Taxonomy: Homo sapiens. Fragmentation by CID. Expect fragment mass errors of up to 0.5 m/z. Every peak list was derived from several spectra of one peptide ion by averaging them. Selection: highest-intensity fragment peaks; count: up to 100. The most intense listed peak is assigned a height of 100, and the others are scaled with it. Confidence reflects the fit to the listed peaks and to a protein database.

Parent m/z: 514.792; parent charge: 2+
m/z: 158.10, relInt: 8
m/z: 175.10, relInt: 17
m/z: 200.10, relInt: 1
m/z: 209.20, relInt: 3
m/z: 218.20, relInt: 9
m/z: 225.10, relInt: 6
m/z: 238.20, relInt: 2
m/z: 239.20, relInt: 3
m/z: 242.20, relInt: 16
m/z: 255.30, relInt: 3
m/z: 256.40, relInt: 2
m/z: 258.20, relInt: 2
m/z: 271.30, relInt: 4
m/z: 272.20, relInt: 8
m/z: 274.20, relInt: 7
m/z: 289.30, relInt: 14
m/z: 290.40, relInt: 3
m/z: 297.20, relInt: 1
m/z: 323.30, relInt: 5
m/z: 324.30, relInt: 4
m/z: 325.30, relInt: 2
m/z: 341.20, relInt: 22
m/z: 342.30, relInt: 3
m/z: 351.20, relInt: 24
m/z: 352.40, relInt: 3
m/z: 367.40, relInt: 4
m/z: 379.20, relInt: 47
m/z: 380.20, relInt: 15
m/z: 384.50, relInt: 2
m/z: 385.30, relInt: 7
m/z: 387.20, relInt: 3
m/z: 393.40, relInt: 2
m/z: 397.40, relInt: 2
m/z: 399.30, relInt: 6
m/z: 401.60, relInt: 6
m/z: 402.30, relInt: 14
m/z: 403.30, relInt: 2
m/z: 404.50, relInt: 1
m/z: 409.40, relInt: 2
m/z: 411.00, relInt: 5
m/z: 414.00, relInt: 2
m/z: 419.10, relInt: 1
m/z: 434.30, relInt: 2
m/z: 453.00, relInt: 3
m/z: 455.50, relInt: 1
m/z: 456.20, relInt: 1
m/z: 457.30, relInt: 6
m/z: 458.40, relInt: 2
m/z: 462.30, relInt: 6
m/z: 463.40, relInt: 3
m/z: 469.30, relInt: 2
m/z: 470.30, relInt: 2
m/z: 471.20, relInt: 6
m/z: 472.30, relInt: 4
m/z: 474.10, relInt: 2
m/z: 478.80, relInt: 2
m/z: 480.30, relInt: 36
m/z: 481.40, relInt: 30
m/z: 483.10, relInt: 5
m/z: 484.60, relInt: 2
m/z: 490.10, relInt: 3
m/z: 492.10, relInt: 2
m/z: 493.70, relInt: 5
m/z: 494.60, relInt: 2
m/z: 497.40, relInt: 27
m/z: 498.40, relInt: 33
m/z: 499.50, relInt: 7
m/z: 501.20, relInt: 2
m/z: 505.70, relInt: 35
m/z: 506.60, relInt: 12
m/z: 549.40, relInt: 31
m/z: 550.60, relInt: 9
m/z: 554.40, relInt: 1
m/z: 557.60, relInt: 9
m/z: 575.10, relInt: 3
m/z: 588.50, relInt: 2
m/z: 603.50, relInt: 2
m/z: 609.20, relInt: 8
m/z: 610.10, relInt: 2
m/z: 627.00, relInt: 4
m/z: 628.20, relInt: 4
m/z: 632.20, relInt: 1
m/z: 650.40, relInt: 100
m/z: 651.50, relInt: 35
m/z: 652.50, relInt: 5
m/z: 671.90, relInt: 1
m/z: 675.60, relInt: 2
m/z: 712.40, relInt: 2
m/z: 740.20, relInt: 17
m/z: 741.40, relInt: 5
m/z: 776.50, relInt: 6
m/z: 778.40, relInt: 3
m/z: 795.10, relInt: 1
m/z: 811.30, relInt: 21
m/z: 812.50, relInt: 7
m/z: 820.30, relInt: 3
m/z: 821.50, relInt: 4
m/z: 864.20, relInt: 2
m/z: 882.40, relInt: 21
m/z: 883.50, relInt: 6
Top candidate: Q[-17.0265]PGITFIAAK
Probability correct: 99%
PTMs: cyclisation to pyroglutamate on Q1
Elemental formula: C49H77N11O13
Theoretical neutral mass: 1027.5702 Da
Bond coverage: 7 of 9
Protein match: Cathepsin D (CTSD, P07339)
Protein positions: 185-194
Stretches of unproven order: Q1-P2, G3-I4
Fragment ions:
b2 209.20
y2 218.20
y3-17 272.20
y3 289.30
a4 351.20
b4 379.20
b4+i 380.20
y4-17 385.30
y4 402.30
y4+i 403.30
b5-18 462.30
b5 480.30
precursor-18^2 505.70
y5 549.40
y5+i 550.60
y6 650.40
y6+i 651.50
b9 882.40
b9+i 883.50